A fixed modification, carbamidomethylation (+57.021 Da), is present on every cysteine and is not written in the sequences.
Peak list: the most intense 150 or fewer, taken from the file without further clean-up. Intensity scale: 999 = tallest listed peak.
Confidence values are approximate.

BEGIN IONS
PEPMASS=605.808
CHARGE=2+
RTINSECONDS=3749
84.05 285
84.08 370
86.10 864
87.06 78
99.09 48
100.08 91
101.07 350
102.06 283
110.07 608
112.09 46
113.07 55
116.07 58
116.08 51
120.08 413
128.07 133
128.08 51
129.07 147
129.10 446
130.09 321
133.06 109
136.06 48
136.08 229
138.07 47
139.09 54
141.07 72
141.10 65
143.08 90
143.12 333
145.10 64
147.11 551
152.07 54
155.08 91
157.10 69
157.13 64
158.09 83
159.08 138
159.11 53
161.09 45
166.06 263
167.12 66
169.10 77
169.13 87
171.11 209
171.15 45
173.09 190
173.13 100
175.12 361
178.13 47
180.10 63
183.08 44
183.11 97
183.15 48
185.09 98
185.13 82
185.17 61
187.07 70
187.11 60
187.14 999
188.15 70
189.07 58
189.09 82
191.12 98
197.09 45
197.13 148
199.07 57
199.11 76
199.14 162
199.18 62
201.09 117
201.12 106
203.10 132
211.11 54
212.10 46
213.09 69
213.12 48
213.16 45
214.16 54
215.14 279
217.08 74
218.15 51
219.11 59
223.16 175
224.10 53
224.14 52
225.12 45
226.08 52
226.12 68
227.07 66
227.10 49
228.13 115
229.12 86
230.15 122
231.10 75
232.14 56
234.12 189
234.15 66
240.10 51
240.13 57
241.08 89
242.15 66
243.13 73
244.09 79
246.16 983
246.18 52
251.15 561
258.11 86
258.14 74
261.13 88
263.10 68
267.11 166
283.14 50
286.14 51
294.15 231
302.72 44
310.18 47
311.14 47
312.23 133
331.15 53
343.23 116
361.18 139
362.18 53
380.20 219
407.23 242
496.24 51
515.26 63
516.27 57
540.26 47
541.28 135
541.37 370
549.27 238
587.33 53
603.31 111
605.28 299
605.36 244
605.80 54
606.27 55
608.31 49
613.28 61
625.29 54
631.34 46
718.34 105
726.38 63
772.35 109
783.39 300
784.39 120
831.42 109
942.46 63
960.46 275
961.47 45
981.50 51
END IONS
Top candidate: LHELDLEN(+0.98)AR (prob. 0.99)
PTMs: deamidation on N8
Elemental formula: C51H83N15O19
Calculated monoisotopic mass: 1209.5990 Da
Cleavages seen: 8 of 9
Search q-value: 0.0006
Observed mass: 1209.601 Da
Residues whose order the peaks leave open: L6-E7
Ions assigned: 84.05 [imm E-H2O]; 86.10 [imm L/I]; 102.06 [imm E]; 110.07 [imm H]; 112.09 [imm R-NH3]; 158.09 [y1-NH3]; 175.12 [y1]; 223.16 [a2]; 246.16 [y2]; 251.15 [b2]; 361.18 [y3]; 362.18 [y3 isotope]; 380.20 [b3]; 540.26 [y9-H2O 2+]; 549.27 [y9 2+]; 603.31 [y5]; 608.31 [b5]; 718.34 [y6]; 831.42 [y7]; 942.46 [y8-H2O]; 960.46 [y8]; 961.47 [y8 isotope]

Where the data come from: The study's record names Caenorhabditis elegans and Homo sapiens. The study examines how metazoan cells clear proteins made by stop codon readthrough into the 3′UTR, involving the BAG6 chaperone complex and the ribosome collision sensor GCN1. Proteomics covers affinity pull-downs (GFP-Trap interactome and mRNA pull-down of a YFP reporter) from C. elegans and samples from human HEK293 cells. For digestion, trypsin was used. MS/MS on Q Exactive HF, fragmentation by HCD.